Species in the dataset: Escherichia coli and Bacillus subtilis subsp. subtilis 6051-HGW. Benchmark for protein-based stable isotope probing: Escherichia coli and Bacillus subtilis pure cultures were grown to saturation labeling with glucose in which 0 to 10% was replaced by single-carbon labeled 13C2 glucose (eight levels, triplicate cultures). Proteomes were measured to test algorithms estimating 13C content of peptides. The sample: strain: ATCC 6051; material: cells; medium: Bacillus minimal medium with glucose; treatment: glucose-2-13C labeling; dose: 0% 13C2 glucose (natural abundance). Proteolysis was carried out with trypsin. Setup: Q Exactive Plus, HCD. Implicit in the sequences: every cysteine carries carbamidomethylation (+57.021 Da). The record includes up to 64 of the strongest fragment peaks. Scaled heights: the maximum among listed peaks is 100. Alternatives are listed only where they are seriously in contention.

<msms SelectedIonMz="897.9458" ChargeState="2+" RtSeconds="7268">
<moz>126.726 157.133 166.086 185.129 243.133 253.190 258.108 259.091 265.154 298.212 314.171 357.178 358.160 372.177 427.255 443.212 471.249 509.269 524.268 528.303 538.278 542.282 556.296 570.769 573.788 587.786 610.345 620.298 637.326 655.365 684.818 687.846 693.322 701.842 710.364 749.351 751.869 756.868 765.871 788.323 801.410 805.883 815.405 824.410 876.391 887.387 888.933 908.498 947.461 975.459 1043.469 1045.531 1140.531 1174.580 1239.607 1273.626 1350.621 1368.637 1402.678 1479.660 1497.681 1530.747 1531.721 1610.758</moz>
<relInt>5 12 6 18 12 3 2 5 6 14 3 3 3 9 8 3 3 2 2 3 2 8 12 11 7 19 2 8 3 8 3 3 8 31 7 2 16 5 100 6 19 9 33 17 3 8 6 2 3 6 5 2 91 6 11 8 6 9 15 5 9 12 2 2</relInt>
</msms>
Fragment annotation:
* 166.086 = y1 +F
* 265.154 = y2 +V
* 788.323 = y6
* 887.387 = y7 +V
* 1043.469 = y9 +GV
* 1140.531 = y10 +P
* 1239.607 = y11 +V
* 1368.637 = y12 +E
* 1497.681 = y13 +E
* 1610.758 = y14 +L
* 185.129 = b2 +AL
* 298.212 = b3 +L
* 427.255 = b4 +E
* 556.296 = b5 +E
* 655.365 = b6 +V
* 908.498 = b9 +PGV
* 1174.580 = b11 +VE[Cation:Ca]
* 1273.626 = b12 +V
* 1402.678 = b13 +E
* 1530.747 = b14 +Q
* 1350.621 = y12-18
* 1479.660 = y13-18
* 538.278 = b5-18
* 157.133 = a2
* 528.303 = a5
* 888.933 = prec-18(2+)
* 243.133 = int LE
* 258.108 = int EQ
* 259.091 = int EE
* 357.178 = int VEQ
* 358.160 = int EEV
* 372.177 = int LEE
Interpretation: ALLEEVPGVVEVEQVF, carrying a calcium ion in place of two protons (+37.947 Da) at an undetermined site
Assignment confidence: 90%
Protein match: Putative nitrogen fixation protein YutI (yutI, O32119) | Position in protein: 96-111 | Observed mass: 1793.877 Da